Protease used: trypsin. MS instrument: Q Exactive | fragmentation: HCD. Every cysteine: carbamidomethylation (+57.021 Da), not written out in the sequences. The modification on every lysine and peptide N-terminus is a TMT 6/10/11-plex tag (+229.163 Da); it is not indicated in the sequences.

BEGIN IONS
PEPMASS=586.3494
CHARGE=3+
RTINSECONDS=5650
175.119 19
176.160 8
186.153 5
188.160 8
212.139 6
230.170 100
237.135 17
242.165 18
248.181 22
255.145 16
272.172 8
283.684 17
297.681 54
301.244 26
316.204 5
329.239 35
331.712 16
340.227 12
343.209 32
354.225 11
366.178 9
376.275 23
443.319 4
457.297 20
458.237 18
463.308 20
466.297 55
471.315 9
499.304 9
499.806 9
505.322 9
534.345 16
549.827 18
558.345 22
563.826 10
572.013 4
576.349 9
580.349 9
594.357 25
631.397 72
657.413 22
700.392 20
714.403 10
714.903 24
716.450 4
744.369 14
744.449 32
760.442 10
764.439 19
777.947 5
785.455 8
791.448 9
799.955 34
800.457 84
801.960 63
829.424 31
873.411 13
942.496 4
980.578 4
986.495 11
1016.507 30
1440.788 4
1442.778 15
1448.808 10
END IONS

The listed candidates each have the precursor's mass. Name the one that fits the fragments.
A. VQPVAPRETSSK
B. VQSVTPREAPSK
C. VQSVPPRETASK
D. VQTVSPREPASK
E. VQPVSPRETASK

D

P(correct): 99%
Marked peaks:
- 230.170: whole tag
- 631.397: y4
- 329.239: b1
- 744.449: b5
- 301.244: a1
- 714.903: y11++
- 376.275: y1
- 558.345: b3
- 657.413: b4
- 457.297: b2
- 463.308: y2
- 534.345: y3
- 563.826: b8++
- 760.442: y5
- 499.806: b7++ isotope
- 499.304: b7++
- 580.349: precursor-H2O+++
- 316.204: y4++
- 980.578: b7-NH3
- 716.450: a5